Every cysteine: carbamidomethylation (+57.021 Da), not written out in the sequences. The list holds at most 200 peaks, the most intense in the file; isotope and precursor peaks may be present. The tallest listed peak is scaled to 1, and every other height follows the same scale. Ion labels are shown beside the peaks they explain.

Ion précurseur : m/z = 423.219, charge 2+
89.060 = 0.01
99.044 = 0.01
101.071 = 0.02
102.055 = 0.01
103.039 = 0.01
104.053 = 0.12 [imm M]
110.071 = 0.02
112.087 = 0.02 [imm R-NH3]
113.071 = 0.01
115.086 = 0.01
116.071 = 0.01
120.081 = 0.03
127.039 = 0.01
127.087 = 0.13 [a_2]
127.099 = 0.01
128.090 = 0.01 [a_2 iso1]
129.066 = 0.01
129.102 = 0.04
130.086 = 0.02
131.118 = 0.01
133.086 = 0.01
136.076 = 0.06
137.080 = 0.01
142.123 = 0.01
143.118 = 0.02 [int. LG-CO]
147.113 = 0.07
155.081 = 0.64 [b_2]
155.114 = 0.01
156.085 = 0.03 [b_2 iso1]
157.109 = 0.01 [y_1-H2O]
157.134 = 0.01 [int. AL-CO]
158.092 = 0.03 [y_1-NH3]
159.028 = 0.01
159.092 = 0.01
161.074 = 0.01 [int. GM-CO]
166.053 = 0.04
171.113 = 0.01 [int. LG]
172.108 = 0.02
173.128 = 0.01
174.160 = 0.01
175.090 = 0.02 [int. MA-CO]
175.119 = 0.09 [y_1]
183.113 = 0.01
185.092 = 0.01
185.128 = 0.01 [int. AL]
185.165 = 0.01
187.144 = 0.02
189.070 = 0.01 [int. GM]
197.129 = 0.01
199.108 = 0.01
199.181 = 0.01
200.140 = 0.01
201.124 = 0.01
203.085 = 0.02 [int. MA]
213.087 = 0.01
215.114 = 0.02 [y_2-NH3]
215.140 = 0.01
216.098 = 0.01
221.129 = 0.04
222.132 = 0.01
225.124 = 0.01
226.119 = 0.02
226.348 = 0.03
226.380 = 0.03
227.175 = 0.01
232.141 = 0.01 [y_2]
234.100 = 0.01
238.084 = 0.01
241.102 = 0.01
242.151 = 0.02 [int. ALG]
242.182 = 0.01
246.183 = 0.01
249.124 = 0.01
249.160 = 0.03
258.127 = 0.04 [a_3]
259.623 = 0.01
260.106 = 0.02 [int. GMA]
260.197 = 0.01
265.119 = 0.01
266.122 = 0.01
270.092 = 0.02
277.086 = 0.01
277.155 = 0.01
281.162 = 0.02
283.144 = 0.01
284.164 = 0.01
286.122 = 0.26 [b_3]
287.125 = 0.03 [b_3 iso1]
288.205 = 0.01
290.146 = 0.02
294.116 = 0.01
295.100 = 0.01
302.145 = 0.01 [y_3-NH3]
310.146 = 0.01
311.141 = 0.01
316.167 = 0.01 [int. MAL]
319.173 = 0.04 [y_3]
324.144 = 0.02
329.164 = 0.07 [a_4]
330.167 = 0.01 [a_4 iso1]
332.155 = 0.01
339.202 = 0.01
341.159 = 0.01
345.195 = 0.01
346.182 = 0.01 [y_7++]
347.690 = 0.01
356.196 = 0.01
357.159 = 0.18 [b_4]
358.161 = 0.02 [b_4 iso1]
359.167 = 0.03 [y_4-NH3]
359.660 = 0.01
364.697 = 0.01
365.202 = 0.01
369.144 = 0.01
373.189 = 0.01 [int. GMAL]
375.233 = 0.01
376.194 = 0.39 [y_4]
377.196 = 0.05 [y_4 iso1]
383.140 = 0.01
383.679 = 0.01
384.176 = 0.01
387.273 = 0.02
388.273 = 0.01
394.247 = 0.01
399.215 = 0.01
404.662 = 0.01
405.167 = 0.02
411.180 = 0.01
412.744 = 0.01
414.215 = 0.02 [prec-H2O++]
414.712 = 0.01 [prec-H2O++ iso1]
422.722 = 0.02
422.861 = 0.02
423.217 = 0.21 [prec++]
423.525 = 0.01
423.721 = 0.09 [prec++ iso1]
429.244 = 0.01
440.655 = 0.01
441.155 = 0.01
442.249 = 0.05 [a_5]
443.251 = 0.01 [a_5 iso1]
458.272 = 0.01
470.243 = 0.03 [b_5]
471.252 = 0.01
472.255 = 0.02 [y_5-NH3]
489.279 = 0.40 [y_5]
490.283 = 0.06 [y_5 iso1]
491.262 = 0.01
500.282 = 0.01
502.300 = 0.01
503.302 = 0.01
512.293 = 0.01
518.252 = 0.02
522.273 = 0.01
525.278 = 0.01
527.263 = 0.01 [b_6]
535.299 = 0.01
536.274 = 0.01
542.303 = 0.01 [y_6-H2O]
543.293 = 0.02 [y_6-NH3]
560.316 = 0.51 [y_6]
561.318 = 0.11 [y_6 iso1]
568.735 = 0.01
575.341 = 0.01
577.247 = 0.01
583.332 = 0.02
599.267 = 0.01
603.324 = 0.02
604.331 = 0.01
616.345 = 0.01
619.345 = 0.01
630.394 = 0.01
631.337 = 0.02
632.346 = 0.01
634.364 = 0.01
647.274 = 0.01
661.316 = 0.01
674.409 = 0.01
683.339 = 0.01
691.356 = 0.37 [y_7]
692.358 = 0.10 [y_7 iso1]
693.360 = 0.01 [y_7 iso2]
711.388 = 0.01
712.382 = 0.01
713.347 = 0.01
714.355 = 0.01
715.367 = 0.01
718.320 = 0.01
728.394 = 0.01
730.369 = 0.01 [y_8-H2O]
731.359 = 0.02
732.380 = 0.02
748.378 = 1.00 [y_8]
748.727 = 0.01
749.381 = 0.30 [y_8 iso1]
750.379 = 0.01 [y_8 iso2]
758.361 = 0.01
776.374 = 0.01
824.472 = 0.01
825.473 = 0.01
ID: PGMALGSGR
Probability: 99%
Close rivals: none found
Elemental formula: C34H60N12O11S; Theoretical neutral mass: 844.4225 Da; Protein: Ladinin-1 (LAD1, O00515); Neutral mass: 844.423 Da; Termini: one end was not made by the enzyme

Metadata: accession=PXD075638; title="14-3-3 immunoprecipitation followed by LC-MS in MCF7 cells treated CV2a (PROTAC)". Taxonomy: Homo sapiens. Conditions of this sample: strain: MCF7; material: cells; extract: pan-14-3-3 immunoprecipitation. Proteolysis was carried out with trypsin. Recorded with HCD fragmentation (instrument: Orbitrap Exploris 480).